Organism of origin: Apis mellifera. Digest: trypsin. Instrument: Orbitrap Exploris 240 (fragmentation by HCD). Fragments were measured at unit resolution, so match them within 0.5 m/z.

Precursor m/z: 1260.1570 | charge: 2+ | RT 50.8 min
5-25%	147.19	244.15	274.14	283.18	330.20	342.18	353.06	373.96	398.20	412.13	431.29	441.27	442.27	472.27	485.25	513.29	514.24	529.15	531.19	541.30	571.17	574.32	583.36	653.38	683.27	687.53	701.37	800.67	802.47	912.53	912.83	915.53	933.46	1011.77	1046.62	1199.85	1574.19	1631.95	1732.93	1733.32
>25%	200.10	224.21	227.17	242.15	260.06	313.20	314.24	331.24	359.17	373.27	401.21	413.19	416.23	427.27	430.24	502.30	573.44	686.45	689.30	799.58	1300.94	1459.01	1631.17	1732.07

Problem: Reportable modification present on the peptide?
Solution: The answer is no.

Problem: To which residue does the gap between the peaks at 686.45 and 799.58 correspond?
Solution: The peaks are 113.13 apart, matching leucine or isoleucine (L/I) with residue mass 113.08.

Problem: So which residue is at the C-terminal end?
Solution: K, that is, lysine.

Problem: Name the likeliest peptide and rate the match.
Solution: ASTAQDDVTGDGTTSTVLIIAELLK
Match confidence: 99%

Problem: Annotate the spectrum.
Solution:
147.19,y1
373.27,y3
502.30,y4
573.44,y5
686.45,y6
799.58,y7
912.53,y8
1011.77,y9
1199.85,y11
1300.94,y12
701.37,y13^2+
1459.01,y14
1574.19,y15
1631.17,y16
1732.07,y17
331.24,b4
689.30,b7
485.25,y4-NH3
313.20,b4-H2O
441.27,b5-H2O
442.27,b5-NH3
242.15,b3-H2O or y2-H2O
260.06,b3 or y2
687.53,y6 13C
800.67,y7 13C
1732.93,y17 13C

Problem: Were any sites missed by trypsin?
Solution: The peptide contains none.

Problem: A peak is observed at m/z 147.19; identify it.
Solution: The peak at m/z 147.19 is y1: the last residue (K), charge 1+.

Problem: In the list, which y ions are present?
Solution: y1, y3, y4, y5, y6, y7, y8, y9, y11, y12, y13, y14, y15, y16 and y17.